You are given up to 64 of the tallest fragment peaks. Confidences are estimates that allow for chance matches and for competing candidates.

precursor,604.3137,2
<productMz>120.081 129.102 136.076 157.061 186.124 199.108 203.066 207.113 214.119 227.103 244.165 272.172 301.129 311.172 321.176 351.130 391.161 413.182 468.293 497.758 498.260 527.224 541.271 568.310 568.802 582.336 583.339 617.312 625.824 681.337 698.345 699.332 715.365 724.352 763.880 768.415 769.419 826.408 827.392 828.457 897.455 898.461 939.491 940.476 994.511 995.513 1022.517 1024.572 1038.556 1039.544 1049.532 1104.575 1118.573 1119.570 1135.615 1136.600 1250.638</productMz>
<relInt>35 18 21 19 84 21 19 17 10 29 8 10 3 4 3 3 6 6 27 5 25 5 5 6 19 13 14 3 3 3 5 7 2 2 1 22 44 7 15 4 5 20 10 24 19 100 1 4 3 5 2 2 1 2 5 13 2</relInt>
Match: NVPEWNPVPR [0.99]
Modifications: none
Chemical formula: C55H82N16O15
Precursor mass error: -1.4 ppm
Matched intensity: 27%
Backbone bonds with an ion: 6 of 9
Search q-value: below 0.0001
Source protein: TATA-binding protein-associated factor 172 (BTAF1, O14981)
Location: 72-81
Taxon: Homo sapiens
Precursor neutral mass: 1206.613 Da
Stretches of unproven order: N1-V2, P7-V8, P9-R10
Fragment ions: 186.124 a2; 468.293 y4; 768.415 y6; 994.511 y8; 582.336 y5; 214.119 b2; 272.172 y2; 413.182 internal PEW; 497.758 y8++; 897.455 y7; 527.224 internal PEWN; 311.172 b3

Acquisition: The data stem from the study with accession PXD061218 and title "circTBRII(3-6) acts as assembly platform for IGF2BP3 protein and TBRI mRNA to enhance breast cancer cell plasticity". Sample source (organism): Homo sapiens. Recorded for this sample: strain: MDA-MB-231; material: cell lysate; extract: RNA pull-down with biotinylated antisense probe, on-bead tryptic digest. The peptides come from proteins digested with trypsin. Recorded with HCD fragmentation (instrument: Orbitrap Exploris 480).